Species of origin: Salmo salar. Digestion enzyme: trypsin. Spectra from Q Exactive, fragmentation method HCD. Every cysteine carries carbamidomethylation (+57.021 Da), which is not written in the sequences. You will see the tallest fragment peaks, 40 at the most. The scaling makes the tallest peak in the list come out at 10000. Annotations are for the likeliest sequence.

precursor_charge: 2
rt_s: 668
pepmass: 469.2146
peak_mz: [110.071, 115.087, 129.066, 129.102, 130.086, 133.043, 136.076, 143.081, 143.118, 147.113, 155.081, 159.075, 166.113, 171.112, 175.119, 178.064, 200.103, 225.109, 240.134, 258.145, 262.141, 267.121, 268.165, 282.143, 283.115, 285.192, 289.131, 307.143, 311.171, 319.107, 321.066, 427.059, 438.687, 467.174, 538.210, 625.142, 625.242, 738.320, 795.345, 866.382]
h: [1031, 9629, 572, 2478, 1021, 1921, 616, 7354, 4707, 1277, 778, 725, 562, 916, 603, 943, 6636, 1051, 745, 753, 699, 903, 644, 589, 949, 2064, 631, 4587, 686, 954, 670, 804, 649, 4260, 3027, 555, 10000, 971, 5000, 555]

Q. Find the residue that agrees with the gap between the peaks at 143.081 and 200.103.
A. With a residue mass of 57.021, glycine (G) matches the gap of 57.022.

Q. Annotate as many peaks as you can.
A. 115.09 a2 | 129.07 internal AG | 129.10 y1-H2O | 130.09 y1-NH3 | 133.04 imm. C(cam) | 143.08 b2 | 143.12 internal GL-CO | 147.11 y1 | 159.08 internal SA | 171.11 internal GL | 200.10 b3 | 240.13 internal GLS-H2O | 258.15 internal GLS | 289.13 y2-H2O | 307.14 y2 | 319.11 internal SAC | 321.07 internal CC | 467.17 y3 | 538.21 y4 | 625.24 y5 | 738.32 y6 | 795.35 y7 | 866.38 y8

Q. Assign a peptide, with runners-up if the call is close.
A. AAGLSACCK
Estimated probability: 0.99

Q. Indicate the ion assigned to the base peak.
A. Assignment for m/z 625.242: y5, i.e. the last 5 residues (SACCK), charge 1+.